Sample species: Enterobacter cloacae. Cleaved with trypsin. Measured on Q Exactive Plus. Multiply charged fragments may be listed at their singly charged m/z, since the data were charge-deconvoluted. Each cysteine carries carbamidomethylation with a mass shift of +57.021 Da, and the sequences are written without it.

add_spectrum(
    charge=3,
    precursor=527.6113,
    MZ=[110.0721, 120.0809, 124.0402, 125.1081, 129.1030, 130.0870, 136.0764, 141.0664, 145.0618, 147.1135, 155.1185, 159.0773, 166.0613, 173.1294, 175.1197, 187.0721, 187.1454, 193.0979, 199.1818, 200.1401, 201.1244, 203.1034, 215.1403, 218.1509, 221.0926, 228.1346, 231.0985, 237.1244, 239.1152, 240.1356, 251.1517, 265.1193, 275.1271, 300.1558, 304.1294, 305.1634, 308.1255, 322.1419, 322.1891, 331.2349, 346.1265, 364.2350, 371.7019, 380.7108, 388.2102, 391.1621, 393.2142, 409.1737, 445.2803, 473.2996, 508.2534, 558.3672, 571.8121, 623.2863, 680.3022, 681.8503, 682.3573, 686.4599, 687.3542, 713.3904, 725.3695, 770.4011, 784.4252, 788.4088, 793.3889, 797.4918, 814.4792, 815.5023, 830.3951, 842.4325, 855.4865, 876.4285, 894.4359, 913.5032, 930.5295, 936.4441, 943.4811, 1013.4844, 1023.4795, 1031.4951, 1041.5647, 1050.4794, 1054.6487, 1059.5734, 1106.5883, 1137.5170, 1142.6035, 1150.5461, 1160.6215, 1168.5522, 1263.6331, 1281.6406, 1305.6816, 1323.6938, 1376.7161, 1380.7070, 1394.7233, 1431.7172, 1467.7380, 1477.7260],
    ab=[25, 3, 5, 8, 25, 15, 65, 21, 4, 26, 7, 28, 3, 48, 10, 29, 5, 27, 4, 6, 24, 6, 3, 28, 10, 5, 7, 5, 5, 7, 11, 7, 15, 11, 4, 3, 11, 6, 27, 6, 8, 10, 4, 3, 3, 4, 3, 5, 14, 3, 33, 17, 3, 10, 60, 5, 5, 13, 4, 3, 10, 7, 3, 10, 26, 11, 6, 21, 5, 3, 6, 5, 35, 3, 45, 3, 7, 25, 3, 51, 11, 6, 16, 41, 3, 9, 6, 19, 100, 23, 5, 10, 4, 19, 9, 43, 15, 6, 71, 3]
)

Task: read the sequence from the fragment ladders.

The precursor ion (m/z 527.6113, charge 3+) has a neutral mass of 1579.812 Da.

The y-ion series, read from the C-terminus, with a start of 19.018 (water plus a proton):
y1 147.1135: +128.0957 = K
y2 218.1509: +71.0374 = A
y3 331.2349: +113.0840 = L/I
y4 445.2803: +114.0454 = N
y5 558.3672: +113.0869 = L/I
y6 686.4599: +128.0927 = K
y7 815.5023: +129.0424 = E
y8 930.5295: +115.0272 = D
y9 1059.5734: +129.0439 = E
y10 1160.6215: +101.0481 = T
y11 1323.6938: +163.0723 = Y
y12 1380.7070: +57.0132 = G
y13 1467.7380: +87.0310 = S
Gap from the last y ion to MH+: 113.08 = L/I

The peptide LSGYTEDEKLNIAK is the match, with a theoretical mass of 1579.809 Da. Telling L from I takes more than these masses.

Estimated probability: 0.99
What each peak is:
| m/z | ion |
|---|---|
| 129.1030 | y1-H2O |
| 130.0870 | y1-NH3 |
| 136.0764 | immonium Y |
| 145.0618 | int(SG) |
| 147.1135 | y1 |
| 173.1294 | a2 |
| 193.0979 | int(GY-CO) |
| 200.1401 | y2-H2O |
| 201.1244 | b2 |
| 203.1034 | int(TE-CO) |
| 218.1509 | y2 |
| 221.0926 | int(GY) |
| 228.1346 | int(LN) |
| 231.0985 | int(TE) |
| 237.1244 | int(YT-CO) |
| 240.1356 | b3-H2O |
| 265.1193 | int(YT) |
| 304.1294 | int(GYT-H2O) |
| 308.1255 | int(SGY) |
| 322.1419 | int(GYT) |
| 331.2349 | y3 |
| 346.1265 | int(TED) |
| 409.1737 | int(SGYT) |
| 445.2803 | y4 |
| 558.3672 | y5 |
| 571.8121 | y10-H2O²⁺ |
| 681.8503 | y12-H2O²⁺ |
| 682.3573 | y12-H2O²⁺ iso1 |
| 686.4599 | y6 |
| 725.3695 | y13-H2O²⁺ |
| 797.4918 | y7-H2O |
| 815.5023 | y7 |
| 913.5032 | y8-NH3 |
| 930.5295 | y8 |
| 1041.5647 | y9-H2O |
| 1059.5734 | y9 |
| 1142.6035 | y10-H2O |
| 1160.6215 | y10 |
| 1305.6816 | y11-H2O |
| 1323.6938 | y11 |
| 1380.7070 | y12 |
| 1467.7380 | y13 |